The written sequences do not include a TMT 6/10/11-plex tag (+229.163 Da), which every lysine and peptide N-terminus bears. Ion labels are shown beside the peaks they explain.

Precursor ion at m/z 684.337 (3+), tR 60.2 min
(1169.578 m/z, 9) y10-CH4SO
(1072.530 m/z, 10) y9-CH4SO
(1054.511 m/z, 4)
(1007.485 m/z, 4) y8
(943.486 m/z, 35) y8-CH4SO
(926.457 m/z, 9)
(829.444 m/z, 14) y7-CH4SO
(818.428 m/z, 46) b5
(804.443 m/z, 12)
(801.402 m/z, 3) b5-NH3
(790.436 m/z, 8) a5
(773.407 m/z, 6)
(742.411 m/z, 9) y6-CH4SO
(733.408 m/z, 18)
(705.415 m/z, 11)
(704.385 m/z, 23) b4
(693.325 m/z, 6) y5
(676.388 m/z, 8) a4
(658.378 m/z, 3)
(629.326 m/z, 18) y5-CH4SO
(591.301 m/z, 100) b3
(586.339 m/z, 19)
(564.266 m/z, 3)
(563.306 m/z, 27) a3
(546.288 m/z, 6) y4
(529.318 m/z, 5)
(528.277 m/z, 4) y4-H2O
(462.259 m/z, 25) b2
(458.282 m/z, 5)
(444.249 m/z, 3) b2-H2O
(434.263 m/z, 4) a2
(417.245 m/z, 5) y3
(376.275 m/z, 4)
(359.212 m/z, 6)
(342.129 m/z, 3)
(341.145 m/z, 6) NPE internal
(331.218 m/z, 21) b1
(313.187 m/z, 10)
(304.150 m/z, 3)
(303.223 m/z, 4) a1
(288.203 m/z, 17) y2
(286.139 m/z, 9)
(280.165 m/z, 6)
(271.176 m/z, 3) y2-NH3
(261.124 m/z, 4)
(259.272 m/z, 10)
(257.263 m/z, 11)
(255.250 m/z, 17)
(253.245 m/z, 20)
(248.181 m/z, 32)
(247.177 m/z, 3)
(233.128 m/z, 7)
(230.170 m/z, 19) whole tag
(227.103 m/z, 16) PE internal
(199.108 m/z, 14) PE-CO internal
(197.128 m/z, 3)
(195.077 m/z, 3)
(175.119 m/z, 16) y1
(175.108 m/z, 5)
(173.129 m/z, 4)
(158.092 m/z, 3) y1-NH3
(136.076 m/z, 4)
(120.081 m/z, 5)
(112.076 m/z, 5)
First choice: TMEINPENSIM(ox)EELR [0.99]
Molecular formula: C82[13C]4H144N21[15N]O31S2; Calculated mass: 2049.9914 Da; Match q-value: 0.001; Order taken from the database: P6-E7, N8-I10

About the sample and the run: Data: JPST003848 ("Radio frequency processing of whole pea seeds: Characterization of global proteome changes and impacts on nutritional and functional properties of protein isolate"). The biological material was derived from Lathyrus oleraceus subsp. oleraceus. Sample conditions: material: seed protein isolate. Digestion protease: trypsin. Instrument of acquisition: Q Exactive.